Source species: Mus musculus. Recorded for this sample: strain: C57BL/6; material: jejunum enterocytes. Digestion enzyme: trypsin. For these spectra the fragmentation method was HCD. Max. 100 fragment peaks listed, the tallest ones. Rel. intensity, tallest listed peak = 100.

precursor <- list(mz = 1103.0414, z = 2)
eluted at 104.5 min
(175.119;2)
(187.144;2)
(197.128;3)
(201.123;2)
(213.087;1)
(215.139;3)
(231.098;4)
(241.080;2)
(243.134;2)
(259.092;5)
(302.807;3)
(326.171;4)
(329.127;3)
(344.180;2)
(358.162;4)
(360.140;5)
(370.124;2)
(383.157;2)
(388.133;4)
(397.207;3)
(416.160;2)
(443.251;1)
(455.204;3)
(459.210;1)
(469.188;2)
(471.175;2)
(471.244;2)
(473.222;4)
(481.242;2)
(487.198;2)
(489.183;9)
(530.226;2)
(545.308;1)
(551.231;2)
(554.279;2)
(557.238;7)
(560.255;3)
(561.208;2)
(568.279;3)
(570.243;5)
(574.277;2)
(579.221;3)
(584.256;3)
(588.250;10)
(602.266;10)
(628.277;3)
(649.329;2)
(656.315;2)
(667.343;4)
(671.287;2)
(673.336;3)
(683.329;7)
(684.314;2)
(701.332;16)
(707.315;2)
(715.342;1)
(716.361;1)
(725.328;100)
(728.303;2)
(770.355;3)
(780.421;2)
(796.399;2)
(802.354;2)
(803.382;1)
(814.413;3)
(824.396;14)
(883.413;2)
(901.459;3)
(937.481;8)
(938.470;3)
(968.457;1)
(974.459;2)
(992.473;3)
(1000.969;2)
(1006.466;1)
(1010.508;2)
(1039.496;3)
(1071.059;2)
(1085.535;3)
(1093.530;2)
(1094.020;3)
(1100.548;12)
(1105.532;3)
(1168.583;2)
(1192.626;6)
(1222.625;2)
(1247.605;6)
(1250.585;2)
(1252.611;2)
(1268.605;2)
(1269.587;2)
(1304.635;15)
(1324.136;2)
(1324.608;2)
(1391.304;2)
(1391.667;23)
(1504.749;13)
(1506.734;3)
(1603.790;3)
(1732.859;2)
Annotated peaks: 397.207 is y(3), 557.238 is y(4), 628.277 is y(5), 725.328 is y(6), 824.396 is y(7), 937.481 is y(8), 1100.548 is y(9), 1247.605 is y(10), 1304.635 is y(11), 1391.667 is y(12), 1504.749 is y(13), 1732.859 is y(15), 215.139 is b(2), 344.180 is b(3), 473.222 is b(4), 602.266 is b(5), 701.332 is b(6), 814.413 is b(7), 901.459 is b(8), 1105.532 is b(10), 1268.605 is b(11), 707.315 is y(6)-18, 197.128 is b(2)-18, 326.171 is b(3)-18, 584.256 is b(5)-18, 683.329 is b(6)-18, 796.399 is b(7)-18, 1250.585 is b(11)-18, 187.144 is a(2), 673.336 is a(6), 1094.020 is prec-18^2+, 201.123 is internal IS, 213.087 is internal TE-18, 231.098 is internal TE, 241.080 is internal EE-18, 259.092 is internal EE, 329.127 is internal PAC[Carbamidomethyl], 358.162 is internal EEV, 360.140 is internal TEE, 370.124 is internal EEE-18, 388.133 is internal EEE, 416.160 is internal PAC[Carbamidomethyl]S, 471.244 is internal EEVI, 481.242 is internal GFYL, 489.183 is internal TEEE, 579.221 is internal PAC[Carbamidomethyl]SY
Ranked matches:
- ITEEEVISGFYLVPAC[Carbamidomethyl]SYK 99%
Mods: carbamidomethylation on C16; Theoretical neutral mass: 2204.0711 Da; Matched intensity: 72%; Cleavages seen: 15 of 18; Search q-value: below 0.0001; Species: Mus musculus; Precursor neutral mass: 2204.068 Da; Residues whose order the peaks leave open: I1-T2, S17-K19